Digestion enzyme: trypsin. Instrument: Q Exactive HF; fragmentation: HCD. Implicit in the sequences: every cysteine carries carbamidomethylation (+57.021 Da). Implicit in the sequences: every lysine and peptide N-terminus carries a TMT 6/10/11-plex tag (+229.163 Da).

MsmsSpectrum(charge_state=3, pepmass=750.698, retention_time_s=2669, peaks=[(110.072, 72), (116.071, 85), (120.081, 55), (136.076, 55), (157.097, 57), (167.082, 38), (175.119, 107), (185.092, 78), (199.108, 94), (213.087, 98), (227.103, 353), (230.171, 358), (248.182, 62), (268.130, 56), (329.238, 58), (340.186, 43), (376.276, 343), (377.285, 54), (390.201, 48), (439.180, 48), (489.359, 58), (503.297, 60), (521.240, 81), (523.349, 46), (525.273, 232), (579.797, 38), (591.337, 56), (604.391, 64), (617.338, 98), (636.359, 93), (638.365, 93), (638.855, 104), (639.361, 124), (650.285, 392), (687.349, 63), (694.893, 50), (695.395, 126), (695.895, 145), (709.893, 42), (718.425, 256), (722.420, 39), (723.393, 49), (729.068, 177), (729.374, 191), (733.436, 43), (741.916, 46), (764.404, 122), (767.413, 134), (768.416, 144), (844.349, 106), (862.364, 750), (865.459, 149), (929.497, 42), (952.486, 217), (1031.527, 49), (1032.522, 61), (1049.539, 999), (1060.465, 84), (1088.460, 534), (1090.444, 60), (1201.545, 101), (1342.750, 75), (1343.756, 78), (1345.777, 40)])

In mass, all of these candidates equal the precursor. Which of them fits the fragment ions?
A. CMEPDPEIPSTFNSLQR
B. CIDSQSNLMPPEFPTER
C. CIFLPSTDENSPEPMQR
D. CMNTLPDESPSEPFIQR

A; CMEPDPEIPSTFNSLQR.

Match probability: 99%
Interpreted peaks:
120.081 → imm. F
157.097 → int PS-CO
167.082 → int PS-H2O
175.119 → y1
185.092 → int PS
199.108 → int EP-CO
213.087 → int PD
227.103 → int EP
230.171 → cleaved tag
340.186 → int PEI
390.201 → b1
439.180 → int EPDP
503.297 → y4
521.240 → b2
525.273 → y9 2+
617.338 → y5
650.285 → b3
764.404 → y6
844.349 → b5-H2O
862.364 → b5
865.459 → y7
952.486 → y8
1031.527 → y9-H2O
1032.522 → y9-H2O 13C
1049.539 → y9
1060.465 → a7
1088.460 → b7
1201.545 → b8